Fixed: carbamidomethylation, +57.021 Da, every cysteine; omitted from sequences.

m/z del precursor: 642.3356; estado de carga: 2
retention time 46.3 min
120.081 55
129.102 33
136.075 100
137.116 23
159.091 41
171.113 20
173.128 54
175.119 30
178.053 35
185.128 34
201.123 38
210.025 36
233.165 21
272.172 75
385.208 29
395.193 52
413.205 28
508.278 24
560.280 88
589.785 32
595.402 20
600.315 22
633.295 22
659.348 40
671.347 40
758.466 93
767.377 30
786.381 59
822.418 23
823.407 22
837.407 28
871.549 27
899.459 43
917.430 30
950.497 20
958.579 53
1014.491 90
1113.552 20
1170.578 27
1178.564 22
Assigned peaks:
1014.491	y8
786.381	y6
899.459	y7
159.091	W immonium
671.347	y5
185.128	y1
385.208	b4
1170.578	y10
600.315	y4
171.113	b2
1113.552	y9
Best hit: LGVDLDAQTWR(+10)
Probability correct: 99%
Theoretical neutral mass: 1282.6545 Da; Error: +1.7 ppm; Order not fixed by the main ion series: Q8-W10

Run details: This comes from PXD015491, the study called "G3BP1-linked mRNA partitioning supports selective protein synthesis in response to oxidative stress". The sample was taken from Homo sapiens. The study asks how the stress granule nucleator G3BP1 partitions mRNAs and proteins under arsenite-induced oxidative stress in prostate cancer PC-3 cells. For proteomics, APEX proximity labelling compared heavy SILAC cells expressing APEX-G3BP1 with light SILAC cells expressing empty APEX vector, with or without arsenite. Biotinylated proteins were pulled down with streptavidin and the light and heavy samples were mixed per run. Conditions of this sample: strain: PC-3; material: cells; extract: streptavidin pull-down of APEX-biotinylated proteins; silac mix: light empty-vector APEX control and heavy APEX-G3BP1. Protease used: trypsin. How were the spectra acquired? On Orbitrap Fusion Lumos, using HCD.